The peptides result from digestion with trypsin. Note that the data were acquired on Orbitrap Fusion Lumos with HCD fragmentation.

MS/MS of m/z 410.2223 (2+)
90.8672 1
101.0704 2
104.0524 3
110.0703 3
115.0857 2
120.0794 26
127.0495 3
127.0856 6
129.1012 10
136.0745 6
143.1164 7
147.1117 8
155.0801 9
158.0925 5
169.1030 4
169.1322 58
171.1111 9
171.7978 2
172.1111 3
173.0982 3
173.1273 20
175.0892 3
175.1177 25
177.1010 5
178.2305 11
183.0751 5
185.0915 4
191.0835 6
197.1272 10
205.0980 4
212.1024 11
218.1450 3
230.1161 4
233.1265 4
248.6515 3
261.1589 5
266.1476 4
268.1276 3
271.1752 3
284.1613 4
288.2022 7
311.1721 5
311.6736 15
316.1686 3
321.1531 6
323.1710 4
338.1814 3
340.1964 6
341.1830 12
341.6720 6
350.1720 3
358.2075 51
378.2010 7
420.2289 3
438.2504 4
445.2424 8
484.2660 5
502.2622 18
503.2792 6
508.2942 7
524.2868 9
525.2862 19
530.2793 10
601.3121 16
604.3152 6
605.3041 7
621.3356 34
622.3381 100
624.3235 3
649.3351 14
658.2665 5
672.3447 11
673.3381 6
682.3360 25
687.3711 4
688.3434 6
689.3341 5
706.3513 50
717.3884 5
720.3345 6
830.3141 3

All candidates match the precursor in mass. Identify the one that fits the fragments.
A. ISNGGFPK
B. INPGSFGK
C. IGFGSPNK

IGFGSPNK, labeled C. How many b and y ions does each candidate match? 3 for A, 3 for B and 9 for C.

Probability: 0.99
Peak identities:
Imm-F 120.0794
y1-H2O 129.1012
a2 143.1164
y1 147.1117
b2 171.1111
y2 261.1589
y6-H2O 2+ 316.1686
y3-H2O 340.1964
y3-NH3 341.1830
y3 358.2075
y4 445.2424
y5 502.2622
y6 649.3351
b7 673.3381
y7-H2O 688.3434
y7-NH3 689.3341
y7 706.3513